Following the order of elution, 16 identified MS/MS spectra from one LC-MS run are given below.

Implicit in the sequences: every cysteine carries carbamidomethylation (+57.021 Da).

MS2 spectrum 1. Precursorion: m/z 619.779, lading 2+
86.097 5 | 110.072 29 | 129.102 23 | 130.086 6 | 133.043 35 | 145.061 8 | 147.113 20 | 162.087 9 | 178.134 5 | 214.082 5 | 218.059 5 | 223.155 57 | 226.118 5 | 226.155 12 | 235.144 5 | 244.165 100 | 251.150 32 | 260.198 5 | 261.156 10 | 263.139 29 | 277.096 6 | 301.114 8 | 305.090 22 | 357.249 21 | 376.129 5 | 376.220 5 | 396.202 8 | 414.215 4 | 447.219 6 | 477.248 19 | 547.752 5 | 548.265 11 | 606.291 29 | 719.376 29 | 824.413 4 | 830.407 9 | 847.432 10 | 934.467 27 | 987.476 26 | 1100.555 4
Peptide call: SGCSQIEGCLK
Conf.: confident
Assigned peaks:
86.097 5 [imm. L/I] | 110.072 29 [?] | 129.102 23 [y1-H2O] | 130.086 6 [y1-NH3] | 133.043 35 [imm. C(cam)] | 145.061 8 [b2] | 147.113 20 [y1] | 162.087 9 [?] | 178.134 5 [?] | 214.082 5 [?] | 218.059 5 [?] | 223.155 57 [?] | 226.118 5 [?] | 226.155 12 [?] | 235.144 5 [?] | 244.165 100 [?] | 251.150 32 [?] | 260.198 5 [y2] | 261.156 10 [?] | 263.139 29 [?] | 277.096 6 [a3] | 301.114 8 [?] | 305.090 22 [b3] | 357.249 21 [?] | 376.129 5 [int CSQ] | 376.220 5 [?] | 396.202 8 [?] | 414.215 4 [?] | 447.219 6 [?] | 477.248 19 [y4] | 547.752 5 [y9 2+] | 548.265 11 [?] | 606.291 29 [y5] | 719.376 29 [y6] | 824.413 4 [?] | 830.407 9 [y7-NH3] | 847.432 10 [y7] | 934.467 27 [y8] | 987.476 26 [?] | 1100.555 4 [?]

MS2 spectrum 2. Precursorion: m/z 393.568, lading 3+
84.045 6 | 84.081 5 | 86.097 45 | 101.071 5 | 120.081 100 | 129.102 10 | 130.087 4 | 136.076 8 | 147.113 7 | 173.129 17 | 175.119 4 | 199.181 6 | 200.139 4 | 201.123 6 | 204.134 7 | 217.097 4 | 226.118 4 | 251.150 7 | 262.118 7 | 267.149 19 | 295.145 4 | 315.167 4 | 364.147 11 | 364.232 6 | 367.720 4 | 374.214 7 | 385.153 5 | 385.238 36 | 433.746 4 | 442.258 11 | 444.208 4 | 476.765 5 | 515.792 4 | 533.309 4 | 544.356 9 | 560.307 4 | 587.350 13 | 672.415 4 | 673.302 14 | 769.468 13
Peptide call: IIHIQIQEGK
Conf.: confident
Assigned peaks:
84.045 6 [imm. E-H2O] | 84.081 5 [imm. K-NH3] | 86.097 45 [imm. L/I] | 101.071 5 [imm. Q] | 120.081 100 [?] | 129.102 10 [y1-H2O] | 130.087 4 [y1-NH3] | 136.076 8 [?] | 147.113 7 [y1] | 173.129 17 [?] | 175.119 4 [?] | 199.181 6 [a2] | 200.139 4 [?] | 201.123 6 [?] | 204.134 7 [y2] | 217.097 4 [?] | 226.118 4 [?] | 251.150 7 [?] | 262.118 7 [?] | 267.149 19 [?] | 295.145 4 [?] | 315.167 4 [y3-H2O] | 364.147 11 [?] | 364.232 6 [b3] | 367.720 4 [?] | 374.214 7 [?] | 385.153 5 [?] | 385.238 36 [?] | 433.746 4 [?] | 442.258 11 [?] | 444.208 4 [y4-NH3] | 476.765 5 [y8 2+] | 515.792 4 [?] | 533.309 4 [y9 2+] | 544.356 9 [?] | 560.307 4 [?] | 587.350 13 [?] | 672.415 4 [?] | 673.302 14 [?] | 769.468 13 [?]

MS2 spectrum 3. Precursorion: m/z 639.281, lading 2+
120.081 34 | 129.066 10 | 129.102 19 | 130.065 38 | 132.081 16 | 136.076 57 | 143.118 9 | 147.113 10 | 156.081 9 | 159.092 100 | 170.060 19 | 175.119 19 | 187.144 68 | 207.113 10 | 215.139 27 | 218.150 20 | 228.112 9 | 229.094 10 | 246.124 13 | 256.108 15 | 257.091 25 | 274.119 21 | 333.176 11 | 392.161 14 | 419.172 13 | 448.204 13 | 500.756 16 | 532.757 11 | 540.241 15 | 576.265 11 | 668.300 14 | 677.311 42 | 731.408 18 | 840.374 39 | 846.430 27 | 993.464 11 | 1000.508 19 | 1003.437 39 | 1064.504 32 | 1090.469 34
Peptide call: WSYYTQDDAK as its M+1 isotope
Conf.: probable
Assigned peaks:
120.081 34 [?] | 129.066 10 [?] | 129.102 19 [y1-H2O] | 130.065 38 [?] | 132.081 16 [?] | 136.076 57 [imm. Y] | 143.118 9 [?] | 147.113 10 [y1] | 156.081 9 [?] | 159.092 100 [imm. W] | 170.060 19 [?] | 175.119 19 [?] | 187.144 68 [?] | 207.113 10 [?] | 215.139 27 [?] | 218.150 20 [y2] | 228.112 9 [?] | 229.094 10 [?] | 246.124 13 [a2] | 256.108 15 [b2-H2O] | 257.091 25 [?] | 274.119 21 [b2] | 333.176 11 [y3] | 392.161 14 [?] | 419.172 13 [b3-H2O] | 448.204 13 [y4] | 500.756 16 [?] | 532.757 11 [?] | 540.241 15 [?] | 576.265 11 [y5] | 668.300 14 [?] | 677.311 42 [y6] | 731.408 18 [?] | 840.374 39 [y7] | 846.430 27 [?] | 993.464 11 [?] | 1000.508 19 [?] | 1003.437 39 [y8] | 1064.504 32 [?] | 1090.469 34 [y9]

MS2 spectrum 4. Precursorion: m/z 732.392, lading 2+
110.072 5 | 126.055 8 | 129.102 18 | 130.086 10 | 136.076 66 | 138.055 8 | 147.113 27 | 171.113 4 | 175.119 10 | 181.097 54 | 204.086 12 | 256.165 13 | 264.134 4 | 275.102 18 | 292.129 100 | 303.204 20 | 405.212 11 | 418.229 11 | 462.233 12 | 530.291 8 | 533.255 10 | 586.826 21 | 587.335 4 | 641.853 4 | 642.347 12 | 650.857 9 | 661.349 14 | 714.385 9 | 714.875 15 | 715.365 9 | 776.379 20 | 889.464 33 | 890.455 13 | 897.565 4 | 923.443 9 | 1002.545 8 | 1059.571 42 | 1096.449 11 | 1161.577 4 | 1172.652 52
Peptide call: YQLGIIDKDDGVK
Conf.: confident
Assigned peaks:
110.072 5 [?] | 126.055 8 [?] | 129.102 18 [y1-H2O] | 130.086 10 [y1-NH3] | 136.076 66 [imm. Y] | 138.055 8 [?] | 147.113 27 [y1] | 171.113 4 [int LG] | 175.119 10 [?] | 181.097 54 [?] | 204.086 12 [?] | 256.165 13 [?] | 264.134 4 [a2] | 275.102 18 [b2-NH3] | 292.129 100 [b2] | 303.204 20 [y3] | 405.212 11 [b3] | 418.229 11 [y4] | 462.233 12 [b4] | 530.291 8 [y10 2+] | 533.255 10 [y5] | 586.826 21 [y11 2+] | 587.335 4 [?] | 641.853 4 [y12-H2O 2+] | 642.347 12 [y12-NH3 2+] | 650.857 9 [y12 2+] | 661.349 14 [y6] | 714.385 9 [?] | 714.875 15 [?] | 715.365 9 [?] | 776.379 20 [y7] | 889.464 33 [y8] | 890.455 13 [?] | 897.565 4 [?] | 923.443 9 [?] | 1002.545 8 [y9] | 1059.571 42 [y10] | 1096.449 11 [?] | 1161.577 4 [b10] | 1172.652 52 [y11]

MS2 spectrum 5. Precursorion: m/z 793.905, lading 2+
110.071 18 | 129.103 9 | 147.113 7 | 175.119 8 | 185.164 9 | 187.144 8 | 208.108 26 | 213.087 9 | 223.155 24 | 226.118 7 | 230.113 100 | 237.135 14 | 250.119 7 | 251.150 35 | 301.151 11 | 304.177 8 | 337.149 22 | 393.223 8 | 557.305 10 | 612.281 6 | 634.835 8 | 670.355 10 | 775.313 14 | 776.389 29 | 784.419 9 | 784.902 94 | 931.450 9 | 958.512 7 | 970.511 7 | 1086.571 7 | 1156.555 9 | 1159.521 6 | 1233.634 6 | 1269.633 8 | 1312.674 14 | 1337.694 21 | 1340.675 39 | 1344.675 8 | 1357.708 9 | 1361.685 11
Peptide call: QPQFQYRPQLAPN
Conf.: confident
Assigned peaks:
110.071 18 [?] | 129.103 9 [?] | 147.113 7 [?] | 175.119 8 [?] | 185.164 9 [?] | 187.144 8 [?] | 208.108 26 [b2-H2O] | 213.087 9 [y2-NH3] | 223.155 24 [?] | 226.118 7 [b2] | 230.113 100 [y2] | 237.135 14 [?] | 250.119 7 [?] | 251.150 35 [?] | 301.151 11 [y3] | 304.177 8 [?] | 337.149 22 [b3-NH3] | 393.223 8 [?] | 557.305 10 [?] | 612.281 6 [b5-NH3] | 634.835 8 [b10-H2O 2+] | 670.355 10 [b11-H2O 2+] | 775.313 14 [?] | 776.389 29 [?] | 784.419 9 [?] | 784.902 94 [parent-H2O 2+] | 931.450 9 [b7-NH3] | 958.512 7 [y8] | 970.511 7 [?] | 1086.571 7 [y9] | 1156.555 9 [b9-NH3] | 1159.521 6 [?] | 1233.634 6 [y10] | 1269.633 8 [b10-NH3] | 1312.674 14 [?] | 1337.694 21 [?] | 1340.675 39 [b11-NH3] | 1344.675 8 [y11-NH3] | 1357.708 9 [b11] | 1361.685 11 [y11]

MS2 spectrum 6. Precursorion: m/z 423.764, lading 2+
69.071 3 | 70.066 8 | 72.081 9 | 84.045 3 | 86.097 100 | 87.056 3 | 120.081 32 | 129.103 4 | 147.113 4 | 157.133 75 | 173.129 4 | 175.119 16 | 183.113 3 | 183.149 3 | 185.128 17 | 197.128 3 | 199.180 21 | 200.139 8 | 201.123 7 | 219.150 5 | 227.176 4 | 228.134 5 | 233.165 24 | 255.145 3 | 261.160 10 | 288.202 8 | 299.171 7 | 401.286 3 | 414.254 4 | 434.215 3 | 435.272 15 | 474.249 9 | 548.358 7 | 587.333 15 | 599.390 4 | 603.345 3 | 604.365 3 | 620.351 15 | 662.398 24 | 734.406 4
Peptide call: AINIFIR
Conf.: probable
Assigned peaks:
69.071 3 [?] | 70.066 8 [?] | 72.081 9 [?] | 84.045 3 [?] | 86.097 100 [imm. L/I] | 87.056 3 [imm. N] | 120.081 32 [imm. F] | 129.103 4 [?] | 147.113 4 [?] | 157.133 75 [a2] | 173.129 4 [?] | 175.119 16 [y1] | 183.113 3 [?] | 183.149 3 [?] | 185.128 17 [b2] | 197.128 3 [?] | 199.180 21 [?] | 200.139 8 [int IN-CO] | 201.123 7 [?] | 219.150 5 [?] | 227.176 4 [?] | 228.134 5 [int IN] | 233.165 24 [int IF-CO] | 255.145 3 [?] | 261.160 10 [int IF] | 288.202 8 [y2] | 299.171 7 [b3] | 401.286 3 [?] | 414.254 4 [?] | 434.215 3 [?] | 435.272 15 [y3] | 474.249 9 [?] | 548.358 7 [y4] | 587.333 15 [?] | 599.390 4 [?] | 603.345 3 [?] | 604.365 3 [?] | 620.351 15 [?] | 662.398 24 [y5] | 734.406 4 [?]

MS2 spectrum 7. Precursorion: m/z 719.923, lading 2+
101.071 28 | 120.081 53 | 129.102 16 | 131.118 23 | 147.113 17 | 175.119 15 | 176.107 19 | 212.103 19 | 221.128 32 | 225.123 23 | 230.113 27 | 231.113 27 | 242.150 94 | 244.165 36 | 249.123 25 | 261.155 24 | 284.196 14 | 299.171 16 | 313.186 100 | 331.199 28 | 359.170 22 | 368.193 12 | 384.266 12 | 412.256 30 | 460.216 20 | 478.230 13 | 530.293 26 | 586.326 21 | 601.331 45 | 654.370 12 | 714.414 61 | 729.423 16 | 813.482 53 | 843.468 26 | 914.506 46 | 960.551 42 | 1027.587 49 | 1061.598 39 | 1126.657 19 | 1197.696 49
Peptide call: IQAVLANGANLINK
Conf.: confident
Assigned peaks:
101.071 28 [imm. Q] | 120.081 53 [?] | 129.102 16 [y1-H2O] | 131.118 23 [?] | 147.113 17 [y1] | 175.119 15 [?] | 176.107 19 [?] | 212.103 19 [?] | 221.128 32 [?] | 225.123 23 [b2-NH3] | 230.113 27 [?] | 231.113 27 [?] | 242.150 94 [b2] | 244.165 36 [?] | 249.123 25 [?] | 261.155 24 [y2] | 284.196 14 [int AVL] | 299.171 16 [int QAV] | 313.186 100 [b3] | 331.199 28 [?] | 359.170 22 [?] | 368.193 12 [?] | 384.266 12 [?] | 412.256 30 [b4] | 460.216 20 [?] | 478.230 13 [?] | 530.293 26 [?] | 586.326 21 [?] | 601.331 45 [?] | 654.370 12 [?] | 714.414 61 [?] | 729.423 16 [y7] | 813.482 53 [?] | 843.468 26 [y8] | 914.506 46 [y9] | 960.551 42 [?] | 1027.587 49 [y10] | 1061.598 39 [?] | 1126.657 19 [y11] | 1197.696 49 [y12]

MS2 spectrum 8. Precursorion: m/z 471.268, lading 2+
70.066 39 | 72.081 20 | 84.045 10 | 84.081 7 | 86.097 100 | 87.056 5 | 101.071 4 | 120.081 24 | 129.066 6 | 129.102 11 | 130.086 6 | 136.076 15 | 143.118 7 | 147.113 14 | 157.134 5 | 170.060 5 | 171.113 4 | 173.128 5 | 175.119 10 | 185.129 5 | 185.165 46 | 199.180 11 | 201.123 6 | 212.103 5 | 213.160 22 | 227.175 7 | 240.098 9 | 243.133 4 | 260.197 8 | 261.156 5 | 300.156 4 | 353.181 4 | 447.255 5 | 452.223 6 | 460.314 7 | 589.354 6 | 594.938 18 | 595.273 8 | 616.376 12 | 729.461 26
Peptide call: (pyro)-QQLETVLK
Conf.: confident
Assigned peaks:
70.066 39 [?] | 72.081 20 [imm. V] | 84.045 10 [a1] | 84.081 7 [imm. K-NH3] | 86.097 100 [imm. L/I] | 87.056 5 [?] | 101.071 4 [imm. Q] | 120.081 24 [?] | 129.066 6 [?] | 129.102 11 [y1-H2O] | 130.086 6 [y1-NH3] | 136.076 15 [?] | 143.118 7 [?] | 147.113 14 [y1] | 157.134 5 [?] | 170.060 5 [?] | 171.113 4 [?] | 173.128 5 [?] | 175.119 10 [?] | 185.129 5 [?] | 185.165 46 [?] | 199.180 11 [?] | 201.123 6 [?] | 212.103 5 [a2] | 213.160 22 [?] | 227.175 7 [?] | 240.098 9 [b2] | 243.133 4 [?] | 260.197 8 [y2] | 261.156 5 [?] | 300.156 4 [?] | 353.181 4 [b3] | 447.255 5 [?] | 452.223 6 [?] | 460.314 7 [y4] | 589.354 6 [y5] | 594.938 18 [?] | 595.273 8 [?] | 616.376 12 [?] | 729.461 26 [?]

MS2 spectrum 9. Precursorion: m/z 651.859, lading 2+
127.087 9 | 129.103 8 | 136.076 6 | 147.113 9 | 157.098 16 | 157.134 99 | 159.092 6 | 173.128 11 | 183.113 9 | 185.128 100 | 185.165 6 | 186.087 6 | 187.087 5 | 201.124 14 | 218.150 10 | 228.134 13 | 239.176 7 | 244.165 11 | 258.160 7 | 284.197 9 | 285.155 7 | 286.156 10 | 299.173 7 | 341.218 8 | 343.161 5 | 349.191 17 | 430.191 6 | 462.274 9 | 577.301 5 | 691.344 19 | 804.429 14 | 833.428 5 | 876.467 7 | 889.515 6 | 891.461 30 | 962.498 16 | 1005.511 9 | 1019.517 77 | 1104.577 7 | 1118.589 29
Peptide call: AIVGASLNDIMAK
Conf.: confident
Assigned peaks:
127.087 9 [?] | 129.103 8 [y1-H2O] | 136.076 6 [?] | 147.113 9 [y1] | 157.098 16 [int VG] | 157.134 99 [a2] | 159.092 6 [?] | 173.128 11 [?] | 183.113 9 [?] | 185.128 100 [b2] | 185.165 6 [?] | 186.087 6 [?] | 187.087 5 [?] | 201.124 14 [y2-NH3] | 218.150 10 [y2] | 228.134 13 [int LN] | 239.176 7 [?] | 244.165 11 [?] | 258.160 7 [?] | 284.197 9 [b3] | 285.155 7 [?] | 286.156 10 [?] | 299.173 7 [?] | 341.218 8 [b4] | 343.161 5 [int LND] | 349.191 17 [y3] | 430.191 6 [int SLND] | 462.274 9 [y4] | 577.301 5 [y5] | 691.344 19 [y6] | 804.429 14 [y7] | 833.428 5 [?] | 876.467 7 [?] | 889.515 6 [?] | 891.461 30 [y8] | 962.498 16 [y9] | 1005.511 9 [?] | 1019.517 77 [y10] | 1104.577 7 [?] | 1118.589 29 [y11]

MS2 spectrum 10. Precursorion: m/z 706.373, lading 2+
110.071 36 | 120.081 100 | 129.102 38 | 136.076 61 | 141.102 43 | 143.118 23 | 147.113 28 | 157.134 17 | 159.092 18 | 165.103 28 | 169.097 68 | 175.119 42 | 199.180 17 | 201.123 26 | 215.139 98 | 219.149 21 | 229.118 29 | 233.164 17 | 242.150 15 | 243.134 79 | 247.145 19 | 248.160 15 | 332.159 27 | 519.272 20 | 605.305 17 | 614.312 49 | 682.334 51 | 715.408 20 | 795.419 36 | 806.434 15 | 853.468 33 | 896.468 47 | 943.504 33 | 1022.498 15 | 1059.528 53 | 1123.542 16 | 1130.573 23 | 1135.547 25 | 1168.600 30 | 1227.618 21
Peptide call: LAPAYTLYLCAR
Conf.: confident
Assigned peaks:
110.071 36 [?] | 120.081 100 [?] | 129.102 38 [?] | 136.076 61 [imm. Y] | 141.102 43 [?] | 143.118 23 [?] | 147.113 28 [?] | 157.134 17 [a2] | 159.092 18 [?] | 165.103 28 [?] | 169.097 68 [?] | 175.119 42 [y1] | 199.180 17 [?] | 201.123 26 [?] | 215.139 98 [?] | 219.149 21 [?] | 229.118 29 [?] | 233.164 17 [?] | 242.150 15 [?] | 243.134 79 [?] | 247.145 19 [?] | 248.160 15 [?] | 332.159 27 [int PAY] | 519.272 20 [y4] | 605.305 17 [y10-H2O 2+] | 614.312 49 [y10 2+] | 682.334 51 [y5] | 715.408 20 [?] | 795.419 36 [y6] | 806.434 15 [?] | 853.468 33 [?] | 896.468 47 [y7] | 943.504 33 [?] | 1022.498 15 [?] | 1059.528 53 [y8] | 1123.542 16 [?] | 1130.573 23 [y9] | 1135.547 25 [?] | 1168.600 30 [?] | 1227.618 21 [y10]

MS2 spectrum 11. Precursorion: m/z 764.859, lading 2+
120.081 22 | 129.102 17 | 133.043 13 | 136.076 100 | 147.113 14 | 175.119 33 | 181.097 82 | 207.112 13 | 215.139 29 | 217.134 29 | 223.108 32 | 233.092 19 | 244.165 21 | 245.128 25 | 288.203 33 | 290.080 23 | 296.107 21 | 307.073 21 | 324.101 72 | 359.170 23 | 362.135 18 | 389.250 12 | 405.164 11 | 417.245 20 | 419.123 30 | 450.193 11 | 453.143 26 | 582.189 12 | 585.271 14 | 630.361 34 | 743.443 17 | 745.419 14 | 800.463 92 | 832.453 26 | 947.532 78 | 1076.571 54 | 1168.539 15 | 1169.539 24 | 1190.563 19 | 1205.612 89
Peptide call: YCEEFGLNVEIR
Conf.: confident
Assigned peaks:
120.081 22 [imm. F] | 129.102 17 [?] | 133.043 13 [imm. C(cam)] | 136.076 100 [imm. Y] | 147.113 14 [?] | 175.119 33 [y1] | 181.097 82 [?] | 207.112 13 [?] | 215.139 29 [?] | 217.134 29 [?] | 223.108 32 [?] | 233.092 19 [?] | 244.165 21 [?] | 245.128 25 [?] | 288.203 33 [y2] | 290.080 23 [int CE] | 296.107 21 [a2] | 307.073 21 [?] | 324.101 72 [b2] | 359.170 23 [?] | 362.135 18 [?] | 389.250 12 [?] | 405.164 11 [?] | 417.245 20 [y3] | 419.123 30 [int CEE] | 450.193 11 [?] | 453.143 26 [b3] | 582.189 12 [b4] | 585.271 14 [?] | 630.361 34 [y5] | 743.443 17 [y6] | 745.419 14 [?] | 800.463 92 [y7] | 832.453 26 [?] | 947.532 78 [y8] | 1076.571 54 [y9] | 1168.539 15 [?] | 1169.539 24 [?] | 1190.563 19 [?] | 1205.612 89 [y10]

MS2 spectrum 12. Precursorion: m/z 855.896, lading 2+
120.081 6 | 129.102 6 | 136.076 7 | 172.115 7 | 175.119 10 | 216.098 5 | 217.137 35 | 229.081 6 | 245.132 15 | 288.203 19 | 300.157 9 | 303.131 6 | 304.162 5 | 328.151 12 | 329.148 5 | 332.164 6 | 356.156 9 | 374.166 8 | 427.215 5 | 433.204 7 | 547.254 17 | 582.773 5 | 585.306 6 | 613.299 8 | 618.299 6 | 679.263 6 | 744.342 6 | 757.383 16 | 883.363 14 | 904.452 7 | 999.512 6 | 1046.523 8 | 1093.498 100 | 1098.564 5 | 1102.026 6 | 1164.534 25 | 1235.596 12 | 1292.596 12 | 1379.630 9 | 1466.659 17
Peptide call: MLSSGAAPLGFMDEER
Conf.: confident
Assigned peaks:
120.081 6 [imm. F] | 129.102 6 [?] | 136.076 7 [?] | 172.115 7 [?] | 175.119 10 [y1] | 216.098 5 [int SGA] | 217.137 35 [a2] | 229.081 6 [?] | 245.132 15 [b2] | 288.203 19 [?] | 300.157 9 [?] | 303.131 6 [int SSGA] | 304.162 5 [y2] | 328.151 12 [?] | 329.148 5 [?] | 332.164 6 [b3] | 356.156 9 [?] | 374.166 8 [?] | 427.215 5 [?] | 433.204 7 [y3] | 547.254 17 [b6] | 582.773 5 [y10 2+] | 585.306 6 [?] | 613.299 8 [?] | 618.299 6 [b7] | 679.263 6 [?] | 744.342 6 [?] | 757.383 16 [?] | 883.363 14 [y7] | 904.452 7 [?] | 999.512 6 [?] | 1046.523 8 [?] | 1093.498 100 [y9] | 1098.564 5 [?] | 1102.026 6 [?] | 1164.534 25 [y10] | 1235.596 12 [?] | 1292.596 12 [y12] | 1379.630 9 [y13] | 1466.659 17 [y14]

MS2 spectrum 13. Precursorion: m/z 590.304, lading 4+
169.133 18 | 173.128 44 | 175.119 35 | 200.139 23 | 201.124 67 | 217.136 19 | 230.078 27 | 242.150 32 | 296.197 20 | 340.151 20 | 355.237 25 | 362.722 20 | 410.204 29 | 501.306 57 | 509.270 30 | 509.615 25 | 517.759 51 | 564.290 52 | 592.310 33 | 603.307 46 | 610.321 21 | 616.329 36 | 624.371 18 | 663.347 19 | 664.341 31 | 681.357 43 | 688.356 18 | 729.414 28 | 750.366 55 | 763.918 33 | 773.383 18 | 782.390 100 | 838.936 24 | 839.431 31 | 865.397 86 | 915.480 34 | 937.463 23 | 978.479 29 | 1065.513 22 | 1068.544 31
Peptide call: (pyro)-QLDAVTAIGMGLHGTLEDQLHR
Conf.: probable
Assigned peaks:
169.133 18 [?] | 173.128 44 [?] | 175.119 35 [y1] | 200.139 23 [?] | 201.124 67 [?] | 217.136 19 [?] | 230.078 27 [?] | 242.150 32 [int AIG] | 296.197 20 [?] | 340.151 20 [b3] | 355.237 25 [?] | 362.722 20 [?] | 410.204 29 [?] | 501.306 57 [?] | 509.270 30 [?] | 509.615 25 [?] | 517.759 51 [?] | 564.290 52 [?] | 592.310 33 [?] | 603.307 46 [y10 2+] | 610.321 21 [?] | 616.329 36 [?] | 624.371 18 [?] | 663.347 19 [?] | 664.341 31 [?] | 681.357 43 [?] | 688.356 18 [y12 2+] | 729.414 28 [?] | 750.366 55 [?] | 763.918 33 [?] | 773.383 18 [y14-H2O 2+] | 782.390 100 [y14 2+] | 838.936 24 [y15 2+] | 839.431 31 [y15 2+ isotope] | 865.397 86 [?] | 915.480 34 [?] | 937.463 23 [?] | 978.479 29 [?] | 1065.513 22 [?] | 1068.544 31 [y9]

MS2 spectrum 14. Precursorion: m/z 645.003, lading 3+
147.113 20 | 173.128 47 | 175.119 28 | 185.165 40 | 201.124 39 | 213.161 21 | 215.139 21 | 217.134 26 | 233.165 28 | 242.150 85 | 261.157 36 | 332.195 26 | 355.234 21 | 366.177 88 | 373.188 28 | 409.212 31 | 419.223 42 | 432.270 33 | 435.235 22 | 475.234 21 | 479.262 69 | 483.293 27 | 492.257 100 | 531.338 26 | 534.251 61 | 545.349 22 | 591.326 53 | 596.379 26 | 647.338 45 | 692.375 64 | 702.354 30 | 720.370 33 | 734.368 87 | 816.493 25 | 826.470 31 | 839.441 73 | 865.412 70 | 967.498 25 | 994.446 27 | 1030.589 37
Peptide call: LQIQITELEMSLDSANK
Conf.: confident
Assigned peaks:
147.113 20 [y1] | 173.128 47 [?] | 175.119 28 [?] | 185.165 40 [?] | 201.124 39 [?] | 213.161 21 [?] | 215.139 21 [?] | 217.134 26 [?] | 233.165 28 [?] | 242.150 85 [b2] | 261.157 36 [y2] | 332.195 26 [y3] | 355.234 21 [b3] | 366.177 88 [?] | 373.188 28 [?] | 409.212 31 [?] | 419.223 42 [y4] | 432.270 33 [?] | 435.235 22 [?] | 475.234 21 [?] | 479.262 69 [?] | 483.293 27 [b4] | 492.257 100 [?] | 531.338 26 [?] | 534.251 61 [y5] | 545.349 22 [?] | 591.326 53 [?] | 596.379 26 [b5] | 647.338 45 [y6] | 692.375 64 [?] | 702.354 30 [?] | 720.370 33 [?] | 734.368 87 [y7] | 816.493 25 [?] | 826.470 31 [b7] | 839.441 73 [?] | 865.412 70 [y8] | 967.498 25 [?] | 994.446 27 [y9] | 1030.589 37 [?]
Probably co-isolated: DIHIPGSPFQFTVGPYR/3 at m/z 644.33, with 175.119 (y1); 366.177 (b3); 435.235 (y3); 479.262 (b4); 492.257 (y4); 591.326 (y5); 692.375 (y6); 720.370 (b7); 839.441 (y7); 967.498 (y8)

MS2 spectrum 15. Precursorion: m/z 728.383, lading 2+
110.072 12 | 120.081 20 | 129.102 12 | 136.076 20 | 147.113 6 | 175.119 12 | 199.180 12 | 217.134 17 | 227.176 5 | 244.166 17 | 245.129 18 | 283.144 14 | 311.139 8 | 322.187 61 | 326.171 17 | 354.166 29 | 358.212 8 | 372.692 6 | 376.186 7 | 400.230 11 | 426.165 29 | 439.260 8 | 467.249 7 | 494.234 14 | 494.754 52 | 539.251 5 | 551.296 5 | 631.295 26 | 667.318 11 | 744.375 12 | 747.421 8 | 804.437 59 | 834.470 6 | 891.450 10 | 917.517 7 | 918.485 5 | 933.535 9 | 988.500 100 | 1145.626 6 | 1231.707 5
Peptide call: YFDLLPFATNVR
Conf.: probable
Assigned peaks:
110.072 12 [?] | 120.081 20 [imm. F] | 129.102 12 [?] | 136.076 20 [imm. Y] | 147.113 6 [?] | 175.119 12 [y1] | 199.180 12 [?] | 217.134 17 [?] | 227.176 5 [?] | 244.166 17 [?] | 245.129 18 [?] | 283.144 14 [a2] | 311.139 8 [b2] | 322.187 61 [?] | 326.171 17 [?] | 354.166 29 [?] | 358.212 8 [int LPF] | 372.692 6 [?] | 376.186 7 [int FDL] | 400.230 11 [?] | 426.165 29 [b3] | 439.260 8 [?] | 467.249 7 [?] | 494.234 14 [?] | 494.754 52 [?] | 539.251 5 [b4] | 551.296 5 [?] | 631.295 26 [?] | 667.318 11 [?] | 744.375 12 [?] | 747.421 8 [?] | 804.437 59 [y7] | 834.470 6 [?] | 891.450 10 [?] | 917.517 7 [y8] | 918.485 5 [?] | 933.535 9 [?] | 988.500 100 [?] | 1145.626 6 [y10] | 1231.707 5 [?]

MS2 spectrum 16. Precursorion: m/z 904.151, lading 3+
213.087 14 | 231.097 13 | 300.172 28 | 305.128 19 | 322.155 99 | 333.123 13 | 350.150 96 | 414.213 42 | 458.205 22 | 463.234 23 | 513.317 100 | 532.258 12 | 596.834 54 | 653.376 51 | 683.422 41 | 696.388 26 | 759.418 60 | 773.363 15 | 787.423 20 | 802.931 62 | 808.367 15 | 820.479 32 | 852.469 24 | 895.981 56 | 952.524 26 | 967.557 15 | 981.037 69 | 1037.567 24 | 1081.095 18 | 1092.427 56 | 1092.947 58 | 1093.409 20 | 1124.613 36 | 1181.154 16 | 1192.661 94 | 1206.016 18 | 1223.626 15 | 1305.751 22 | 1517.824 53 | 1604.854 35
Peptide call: WYISSLGLSVSPDLPQFHGIPIQR
Conf.: confident
Assigned peaks:
213.087 14 [int PD] | 231.097 13 [?] | 300.172 28 [?] | 305.128 19 [?] | 322.155 99 [a2] | 333.123 13 [?] | 350.150 96 [b2] | 414.213 42 [?] | 458.205 22 [?] | 463.234 23 [b3] | 513.317 100 [y4] | 532.258 12 [b4-H2O] | 596.834 54 [y10 2+] | 653.376 51 [y11 2+] | 683.422 41 [y6] | 696.388 26 [?] | 759.418 60 [y13 2+] | 773.363 15 [?] | 787.423 20 [?] | 802.931 62 [y14 2+] | 808.367 15 [?] | 820.479 32 [y7] | 852.469 24 [y15 2+] | 895.981 56 [y16 2+] | 952.524 26 [y17 2+] | 967.557 15 [y8] | 981.037 69 [y18 2+] | 1037.567 24 [y19 2+] | 1081.095 18 [y20 2+] | 1092.427 56 [?] | 1092.947 58 [?] | 1093.409 20 [?] | 1124.613 36 [y21 2+] | 1181.154 16 [y22 2+] | 1192.661 94 [y10] | 1206.016 18 [?] | 1223.626 15 [?] | 1305.751 22 [y11] | 1517.824 53 [y13] | 1604.854 35 [y14]

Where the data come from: The analysed material came from Psylliodes chrysocephalus. The sample: material: whole body, adult females (pool of 4). Peptides were produced with trypsin as the protease. The measurements used Q Exactive as the mass spectrometer and HCD for fragmentation.